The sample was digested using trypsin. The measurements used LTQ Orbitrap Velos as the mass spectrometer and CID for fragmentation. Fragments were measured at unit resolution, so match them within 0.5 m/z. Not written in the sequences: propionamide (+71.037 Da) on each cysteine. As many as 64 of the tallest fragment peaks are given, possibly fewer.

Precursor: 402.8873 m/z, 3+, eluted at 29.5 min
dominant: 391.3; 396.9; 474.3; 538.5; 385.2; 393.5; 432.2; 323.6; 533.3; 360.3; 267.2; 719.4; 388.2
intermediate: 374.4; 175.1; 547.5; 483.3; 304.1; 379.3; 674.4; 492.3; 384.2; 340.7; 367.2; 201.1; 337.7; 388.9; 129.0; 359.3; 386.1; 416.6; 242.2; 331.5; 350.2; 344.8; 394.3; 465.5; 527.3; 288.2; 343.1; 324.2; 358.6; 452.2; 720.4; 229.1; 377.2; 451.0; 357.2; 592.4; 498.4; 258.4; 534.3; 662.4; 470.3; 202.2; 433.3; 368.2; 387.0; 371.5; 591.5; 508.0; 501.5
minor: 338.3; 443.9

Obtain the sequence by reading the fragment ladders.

Precursor at m/z 402.8873 and 3+, hence neutral mass 1205.640 Da.

Starting from water plus a proton (19.018), the y series reads from the C-terminus:
y1 175.1: +156.1 = R
y2 304.1: +129.0 = E
y3 432.2: +128.1 = K/Q
y4 533.3: +101.1 = T
MH+ exceeds the last y ion by 673.3, corresponding to residues left unassigned

From the N-terminus, the b series, with one proton (1.007) as its origin:
b2 242.2: +241.2 = maybe K/Q + L/I; order not shown
b3 357.2: +115.0 = D
b4 470.3: +113.1 = L/I
b5 527.3: +57.0 = G
b6 674.4: +147.1 = F

Combined: [gap 241.2]DLGFT(K/Q)ER. These steps give only the mass of each gap. Mass does not tell L from I, so L stands for either.

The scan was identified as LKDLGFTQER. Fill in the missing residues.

LK weighs 241.179, for the gap of 241.2.
Calculated mass 1205.640 Da; observed 1205.640 Da.

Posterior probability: 99%
Peak labels: 175.1 is y1, 304.1 is y2, 432.2 is y3, 533.3 is y4, 267.2 is y4++, 340.7 is y5++, 483.3 is y8++, 547.5 is y9++, 242.2 is b2, 357.2 is b3, 470.3 is b4, 527.3 is b5, 674.4 is b6, 337.7 is b6++, 388.2 is b7++, 719.4 is y6-H2O, 379.3 is b7-H2O++, 452.2 is b8++ or b4-H2O, 396.9 is p-H2O+++, 433.3 is y3 iso1, 534.3 is y4 iso1, 720.4 is y6-H2O iso1